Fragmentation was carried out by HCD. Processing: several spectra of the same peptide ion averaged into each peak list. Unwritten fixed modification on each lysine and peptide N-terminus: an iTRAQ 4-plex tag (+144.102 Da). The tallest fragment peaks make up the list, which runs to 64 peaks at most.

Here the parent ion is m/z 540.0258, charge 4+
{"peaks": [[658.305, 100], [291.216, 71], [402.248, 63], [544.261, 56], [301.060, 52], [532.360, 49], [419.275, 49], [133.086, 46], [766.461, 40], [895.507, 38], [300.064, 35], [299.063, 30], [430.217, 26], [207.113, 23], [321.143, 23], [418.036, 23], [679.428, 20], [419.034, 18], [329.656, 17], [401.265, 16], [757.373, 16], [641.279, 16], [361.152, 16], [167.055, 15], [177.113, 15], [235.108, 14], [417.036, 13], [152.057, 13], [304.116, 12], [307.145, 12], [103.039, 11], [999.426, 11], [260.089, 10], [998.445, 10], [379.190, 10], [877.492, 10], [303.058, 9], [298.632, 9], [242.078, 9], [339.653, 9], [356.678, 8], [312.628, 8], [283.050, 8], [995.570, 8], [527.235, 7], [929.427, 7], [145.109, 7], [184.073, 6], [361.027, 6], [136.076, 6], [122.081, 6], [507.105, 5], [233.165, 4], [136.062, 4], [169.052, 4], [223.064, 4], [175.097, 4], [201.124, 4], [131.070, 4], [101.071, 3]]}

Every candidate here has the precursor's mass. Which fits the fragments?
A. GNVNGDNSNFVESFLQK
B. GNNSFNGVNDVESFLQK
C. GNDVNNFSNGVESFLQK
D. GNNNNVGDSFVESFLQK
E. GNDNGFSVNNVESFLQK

D.

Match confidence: 99%
Marked peaks: imm(Q) 101.071, tag ion 145.109, internal-SF-CO 207.113, internal-SF 235.108, internal-GDS-H2O 242.078, internal-GDS 260.089, y1 291.216, y2-H2O 401.265, y2-NH3 402.248, y2 419.275, b3 430.217, b4-NH3 527.235, y3 532.360, b4 544.261, b5-NH3 641.279, b5 658.305, y4 679.428, b6 757.373, y5 766.461, y6-H2O 877.492, y6 895.507, b8 929.427, b9-H2O 998.445, b9-NH3 999.426